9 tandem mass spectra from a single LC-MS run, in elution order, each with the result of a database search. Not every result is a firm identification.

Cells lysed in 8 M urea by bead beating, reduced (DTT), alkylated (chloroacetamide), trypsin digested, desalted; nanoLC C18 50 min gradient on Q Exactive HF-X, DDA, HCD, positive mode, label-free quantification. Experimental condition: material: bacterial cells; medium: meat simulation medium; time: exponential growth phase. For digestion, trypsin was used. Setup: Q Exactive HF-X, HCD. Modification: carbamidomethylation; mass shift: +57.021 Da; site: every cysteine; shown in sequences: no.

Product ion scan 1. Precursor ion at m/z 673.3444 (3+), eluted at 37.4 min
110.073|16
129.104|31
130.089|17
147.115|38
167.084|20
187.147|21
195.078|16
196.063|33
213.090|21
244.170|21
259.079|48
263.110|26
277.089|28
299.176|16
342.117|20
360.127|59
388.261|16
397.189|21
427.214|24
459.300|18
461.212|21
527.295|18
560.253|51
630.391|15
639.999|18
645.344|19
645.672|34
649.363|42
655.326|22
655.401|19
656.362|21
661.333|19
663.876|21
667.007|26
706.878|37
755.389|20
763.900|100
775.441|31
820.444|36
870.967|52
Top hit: EM[Oxidation]TLNDGHTFVRPDQIK isolated at M+1 [90%]
Ion assignments:
ion	m/z
imm. H	110.073
y_1-H2O	129.104
y_1-NH3	130.089
y_1	147.115
b_2-CH4SO	213.090
b_2-H2O	259.079
b_2	277.089
b_3-H2O	360.127
y_3	388.261
y_11++	649.363
p-H2O+++	667.007
y_12++	706.878
y_13-NH3++	755.389
y_13++	763.900
y_14++	820.444
y_15++	870.967

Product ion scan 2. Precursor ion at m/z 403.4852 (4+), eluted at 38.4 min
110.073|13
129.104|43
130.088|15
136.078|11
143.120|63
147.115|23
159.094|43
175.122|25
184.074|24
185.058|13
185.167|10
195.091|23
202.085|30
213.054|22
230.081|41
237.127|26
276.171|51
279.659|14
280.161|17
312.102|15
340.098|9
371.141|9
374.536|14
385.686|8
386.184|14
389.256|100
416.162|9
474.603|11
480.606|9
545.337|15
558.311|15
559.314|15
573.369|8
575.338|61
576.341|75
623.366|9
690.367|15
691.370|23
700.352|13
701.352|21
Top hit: GLGHTGGTIDKLEAIK isolated at M+1 [50%]; else none of these [50%]
Ion assignments:
ion	m/z
imm. H	110.073
y_1-NH3	130.088
a_2	143.120
y_1	147.115
y_14+++	480.606
y_5	573.369
y_12++	623.366

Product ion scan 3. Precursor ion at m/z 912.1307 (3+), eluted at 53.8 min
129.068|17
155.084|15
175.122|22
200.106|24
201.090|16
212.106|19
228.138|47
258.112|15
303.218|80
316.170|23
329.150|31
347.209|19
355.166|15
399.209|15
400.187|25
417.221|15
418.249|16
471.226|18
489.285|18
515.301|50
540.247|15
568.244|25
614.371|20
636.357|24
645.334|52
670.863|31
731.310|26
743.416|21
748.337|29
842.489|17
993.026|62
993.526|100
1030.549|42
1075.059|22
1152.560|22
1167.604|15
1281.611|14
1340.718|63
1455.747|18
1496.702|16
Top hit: AGAEAANYPFATIDPNVGMVEVPDKR isolated at M+2 [98%]
Ion assignments:
ion	m/z
b_2	129.068
y_1	175.122
b_3	200.106
internal-AE	201.090
internal-PN	212.106
internal-GAE	258.112
y_2	303.218
internal-PFA	316.170
b_4	329.150
b_5	400.187
internal-PFAT	417.221
y_3	418.249
b_6	471.226
y_4	515.301
b_7-NH3	568.244
y_5	614.371
internal-PFATID	645.334
y_12++	670.863
b_8-NH3	731.310
y_6	743.416
b_8	748.337
y_7	842.489
y_18++	993.026
y_18++ isotope	993.526
y_9	1030.549
y_12	1340.718
y_13	1455.747

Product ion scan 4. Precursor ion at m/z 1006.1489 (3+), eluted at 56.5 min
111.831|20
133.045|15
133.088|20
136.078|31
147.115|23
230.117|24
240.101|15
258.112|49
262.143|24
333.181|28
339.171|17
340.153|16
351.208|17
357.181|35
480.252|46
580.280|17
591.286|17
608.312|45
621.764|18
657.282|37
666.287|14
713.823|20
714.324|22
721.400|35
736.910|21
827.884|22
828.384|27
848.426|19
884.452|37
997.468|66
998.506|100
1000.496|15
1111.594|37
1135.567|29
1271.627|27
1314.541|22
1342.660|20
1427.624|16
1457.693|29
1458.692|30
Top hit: QEVYSNEHTGDALLDACINYIQFADK isolated at M+2 [98%]
Ion assignments:
ion	m/z
imm. C(cam)	133.045
imm. Y	136.078
y_1	147.115
a_2	230.117
b_2-H2O	240.101
b_2	258.112
y_2	262.143
y_3	333.181
b_3-H2O	339.171
b_3-NH3	340.153
b_3	357.181
y_4	480.252
y_5-NH3	591.286
y_5	608.312
b_11-H2O++	621.764
b_12-H2O++	657.282
b_12++	666.287
b_13-H2O++	713.823
b_13-NH3++	714.324
y_6	721.400
b_15-H2O++	827.884
b_15-H2O++ isotope	828.384
y_8	998.506
y_9	1111.594
y_10	1271.627
b_12-NH3	1314.541
y_11	1342.660
b_13-NH3	1427.624
y_12	1457.693
y_12 isotope	1458.692

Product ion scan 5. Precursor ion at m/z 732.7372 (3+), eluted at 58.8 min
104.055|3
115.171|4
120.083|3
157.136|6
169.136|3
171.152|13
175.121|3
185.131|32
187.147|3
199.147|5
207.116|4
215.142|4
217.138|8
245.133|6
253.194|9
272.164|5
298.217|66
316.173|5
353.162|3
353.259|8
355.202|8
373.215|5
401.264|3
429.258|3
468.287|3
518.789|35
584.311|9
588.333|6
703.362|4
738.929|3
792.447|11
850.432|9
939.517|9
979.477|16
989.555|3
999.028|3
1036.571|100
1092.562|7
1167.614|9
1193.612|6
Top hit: no reliable match

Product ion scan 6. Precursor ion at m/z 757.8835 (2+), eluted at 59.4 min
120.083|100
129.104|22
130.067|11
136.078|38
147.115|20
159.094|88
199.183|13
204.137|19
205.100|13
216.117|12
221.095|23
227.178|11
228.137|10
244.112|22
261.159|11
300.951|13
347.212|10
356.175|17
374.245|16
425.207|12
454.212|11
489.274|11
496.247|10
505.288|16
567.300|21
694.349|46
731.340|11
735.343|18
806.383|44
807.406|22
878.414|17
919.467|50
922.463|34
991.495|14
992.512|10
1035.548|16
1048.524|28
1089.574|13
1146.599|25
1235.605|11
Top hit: YGFGGILADDMGLGK isolated at M+1 [99%]
Ion assignments:
ion	m/z
imm. F	120.083
y_1-H2O	129.104
imm. Y	136.078
y_1	147.115
internal-IL-CO	199.183
y_2	204.137
internal-GF	205.100
b_2	221.095
internal-IL	227.178
internal-GGI	228.137
y_4	374.245
y_5	505.288
y_7	735.343
y_8	806.383
y_9	919.467
y_11	1089.574
y_12	1146.599

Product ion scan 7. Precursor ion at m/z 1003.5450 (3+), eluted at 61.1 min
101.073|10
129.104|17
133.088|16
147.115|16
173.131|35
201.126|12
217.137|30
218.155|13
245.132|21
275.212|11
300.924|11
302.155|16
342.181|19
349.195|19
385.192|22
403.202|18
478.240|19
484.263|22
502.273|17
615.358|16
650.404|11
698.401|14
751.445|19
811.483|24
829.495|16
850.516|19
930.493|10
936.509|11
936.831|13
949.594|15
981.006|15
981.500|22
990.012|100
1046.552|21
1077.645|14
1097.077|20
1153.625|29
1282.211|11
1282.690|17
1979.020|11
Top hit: SLPFGTVLTLPATGSEMNNGAVVTFVEKK isolated at M+1 [90%]
Ion assignments:
ion	m/z
y_1-H2O	129.104
y_1	147.115
a_2	173.131
b_2	201.126
internal-PF-CO	217.137
internal-PF	245.132
y_2	275.212
internal-PFG	302.155
internal-NGAV	342.181
internal-PFGT	403.202
b_5-H2O	484.263
b_5	502.273
internal-PFGTVL	615.358
y_6	751.445
y_7	850.516
y_27+++	936.509
y_8	949.594
y_19-H2O++	981.006
y_19-NH3++	981.500
y_19++	990.012
y_20++	1046.552
y_10	1077.645
y_21++	1097.077
y_22++	1153.625
y_19	1979.020

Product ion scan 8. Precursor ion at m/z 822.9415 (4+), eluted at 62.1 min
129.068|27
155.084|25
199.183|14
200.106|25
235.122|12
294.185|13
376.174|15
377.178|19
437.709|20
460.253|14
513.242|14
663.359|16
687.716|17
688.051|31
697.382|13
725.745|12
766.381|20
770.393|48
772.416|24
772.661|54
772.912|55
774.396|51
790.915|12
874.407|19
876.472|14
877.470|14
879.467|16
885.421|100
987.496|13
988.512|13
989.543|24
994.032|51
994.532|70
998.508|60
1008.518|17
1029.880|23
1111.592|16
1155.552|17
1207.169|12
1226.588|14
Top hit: AGAPTDM[Oxidation]TIQALLPHLDKGDILIDGGNTFFK isolated at M+3 [85%]; else none of these [15%]
Ion assignments:
ion	m/z
b_2	129.068
b_3	200.106
y_2	294.185
b_6	513.242
y_7	770.393
y_28++++	772.416
y_28++++ isotope	772.661
y_28++++ 2nd isotope	772.912
b_9	874.407
b_26+++	877.470
y_8	885.421
y_18++	994.032
y_18++ isotope	994.532
y_9	998.508
y_10	1111.592

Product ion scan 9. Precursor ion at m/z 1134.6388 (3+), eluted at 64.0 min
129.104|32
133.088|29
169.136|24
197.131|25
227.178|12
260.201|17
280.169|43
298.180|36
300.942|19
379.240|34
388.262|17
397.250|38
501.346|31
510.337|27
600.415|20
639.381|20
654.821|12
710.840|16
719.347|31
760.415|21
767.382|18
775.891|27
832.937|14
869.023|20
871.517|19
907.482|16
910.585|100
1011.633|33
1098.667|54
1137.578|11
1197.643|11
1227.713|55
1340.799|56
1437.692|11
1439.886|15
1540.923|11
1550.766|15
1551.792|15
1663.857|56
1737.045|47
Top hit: KVGM[Oxidation]TQVFTENGELIPVTVIESTPNVVLQLK isolated at M+2 [99%]
Ion assignments:
ion	m/z
y_1-H2O	129.104
internal-PV-CO	169.136
internal-PV	197.131
internal-LI	227.178
y_2	260.201
internal-PVT-H2O	280.169
internal-PVT	298.180
y_3	388.262
internal-PVTV	397.250
y_4	501.346
internal-PVTVI	510.337
y_5	600.415
internal-PVTVIE	639.381
b_12++	654.821
b_13-NH3++	710.840
b_13++	719.347
b_7	760.415
b_14-NH3++	767.382
b_14++	775.891
y_16++	869.023
b_8	907.482
y_8	910.585
y_9	1011.633
y_10	1098.667
b_10	1137.578
y_11	1227.713
y_12	1340.799
b_13	1437.692
y_14	1540.923
b_14	1550.766
b_15	1663.857
y_16	1737.045